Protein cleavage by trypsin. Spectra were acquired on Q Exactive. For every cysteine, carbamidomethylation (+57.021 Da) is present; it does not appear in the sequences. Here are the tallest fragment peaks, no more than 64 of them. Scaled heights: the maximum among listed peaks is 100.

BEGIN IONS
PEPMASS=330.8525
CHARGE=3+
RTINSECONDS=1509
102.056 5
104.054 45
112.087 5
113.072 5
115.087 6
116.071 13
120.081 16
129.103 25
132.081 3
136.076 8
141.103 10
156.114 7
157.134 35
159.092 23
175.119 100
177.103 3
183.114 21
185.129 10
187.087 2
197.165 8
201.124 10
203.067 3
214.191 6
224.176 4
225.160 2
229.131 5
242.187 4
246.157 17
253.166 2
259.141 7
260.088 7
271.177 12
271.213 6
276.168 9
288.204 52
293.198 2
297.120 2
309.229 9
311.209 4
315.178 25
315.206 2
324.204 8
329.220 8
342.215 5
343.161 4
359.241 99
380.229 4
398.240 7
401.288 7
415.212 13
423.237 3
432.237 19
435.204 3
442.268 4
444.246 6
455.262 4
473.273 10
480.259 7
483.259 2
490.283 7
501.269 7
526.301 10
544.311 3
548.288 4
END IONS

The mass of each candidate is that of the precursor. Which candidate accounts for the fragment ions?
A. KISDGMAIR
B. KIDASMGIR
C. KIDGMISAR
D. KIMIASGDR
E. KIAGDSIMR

Best fit: A
Totals of matched b and y ions: 8 for A, 3 for B, 3 for C, 2 for D and 2 for E.

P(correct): 0.99
What each peak is:
m/z 175.119: y1
m/z 288.204: y2
m/z 359.241: y3
m/z 490.283: y4
m/z 242.187: b2
m/z 329.220: b3
m/z 444.246: b4
m/z 501.269: b5
m/z 271.177: y2-NH3
m/z 342.215: y3-NH3
m/z 224.176: b2-H2O
m/z 225.160: b2-NH3
m/z 311.209: b3-H2O
m/z 483.259: b5-H2O
m/z 214.191: a2
m/z 473.273: a5
m/z 157.134: internal AI-CO
m/z 183.114: internal IS-H2O
m/z 185.129: internal AI
m/z 201.124: internal IS
m/z 203.067: internal SD
m/z 260.088: internal SDG
m/z 104.054: Imm-M
m/z 112.087: Imm-R-NH3